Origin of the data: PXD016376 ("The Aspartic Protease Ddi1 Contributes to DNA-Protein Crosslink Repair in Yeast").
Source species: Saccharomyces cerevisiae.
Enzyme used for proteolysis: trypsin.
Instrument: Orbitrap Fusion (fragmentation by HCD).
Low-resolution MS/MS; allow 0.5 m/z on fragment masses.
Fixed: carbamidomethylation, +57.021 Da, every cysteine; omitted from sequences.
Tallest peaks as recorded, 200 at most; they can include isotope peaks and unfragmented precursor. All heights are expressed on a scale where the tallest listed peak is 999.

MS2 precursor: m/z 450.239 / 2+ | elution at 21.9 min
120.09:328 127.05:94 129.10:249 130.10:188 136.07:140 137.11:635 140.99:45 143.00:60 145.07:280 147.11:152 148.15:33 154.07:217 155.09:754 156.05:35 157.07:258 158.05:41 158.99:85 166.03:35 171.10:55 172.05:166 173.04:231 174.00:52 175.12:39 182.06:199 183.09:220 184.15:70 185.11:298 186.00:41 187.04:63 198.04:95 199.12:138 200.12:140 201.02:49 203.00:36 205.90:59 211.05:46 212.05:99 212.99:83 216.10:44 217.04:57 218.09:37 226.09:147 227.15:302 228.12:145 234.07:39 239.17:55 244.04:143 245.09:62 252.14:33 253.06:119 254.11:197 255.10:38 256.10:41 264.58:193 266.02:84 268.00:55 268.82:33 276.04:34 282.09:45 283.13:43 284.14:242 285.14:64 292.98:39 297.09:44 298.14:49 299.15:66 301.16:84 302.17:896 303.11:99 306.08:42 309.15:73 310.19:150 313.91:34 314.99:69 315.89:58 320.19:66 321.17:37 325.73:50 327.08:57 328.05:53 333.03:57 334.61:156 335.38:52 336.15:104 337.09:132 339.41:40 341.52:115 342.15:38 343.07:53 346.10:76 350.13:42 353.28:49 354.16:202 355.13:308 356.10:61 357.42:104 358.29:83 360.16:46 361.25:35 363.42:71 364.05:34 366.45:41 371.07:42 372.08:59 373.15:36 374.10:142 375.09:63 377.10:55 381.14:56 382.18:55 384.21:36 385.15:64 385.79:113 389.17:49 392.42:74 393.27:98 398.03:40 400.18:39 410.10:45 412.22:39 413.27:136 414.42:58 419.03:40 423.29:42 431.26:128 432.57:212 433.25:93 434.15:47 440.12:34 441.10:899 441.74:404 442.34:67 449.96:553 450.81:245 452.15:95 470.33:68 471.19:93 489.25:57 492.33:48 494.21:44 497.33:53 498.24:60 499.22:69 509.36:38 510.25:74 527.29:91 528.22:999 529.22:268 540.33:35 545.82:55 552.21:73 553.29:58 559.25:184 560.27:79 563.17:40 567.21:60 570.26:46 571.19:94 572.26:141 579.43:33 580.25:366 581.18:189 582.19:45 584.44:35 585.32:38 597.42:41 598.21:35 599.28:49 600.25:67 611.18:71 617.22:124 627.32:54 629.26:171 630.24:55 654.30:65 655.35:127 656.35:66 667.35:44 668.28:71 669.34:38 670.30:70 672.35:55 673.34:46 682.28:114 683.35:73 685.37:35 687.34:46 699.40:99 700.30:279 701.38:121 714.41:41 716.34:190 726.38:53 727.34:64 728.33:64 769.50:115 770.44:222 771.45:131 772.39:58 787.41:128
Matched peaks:
120.09 F immonium
137.11 y1-18
155.09 y1
172.05 a2
182.06 b2-18
183.09 b2-17
200.12 b2
253.06 b3-18
254.11 b3-17
284.14 y2-18
302.17 y2
354.16 b4-18
355.13 b4-17
356.10 b4-17 iso1
431.26 y3
441.10 p-18^2
528.22 y4
529.22 y4 iso1
580.25 b6-18
629.26 y5
630.24 y5 iso1
700.30 y6
701.38 y6 iso1
Leading candidate: QAATPEFK(+8)
Assignment confidence: 0.99
Formula: C34[13C]6H62N8[15N]2O13
Bonds covered: 6 of 7
Organism: Saccharomyces cerevisiae
Precursor neutral mass: 898.463 Da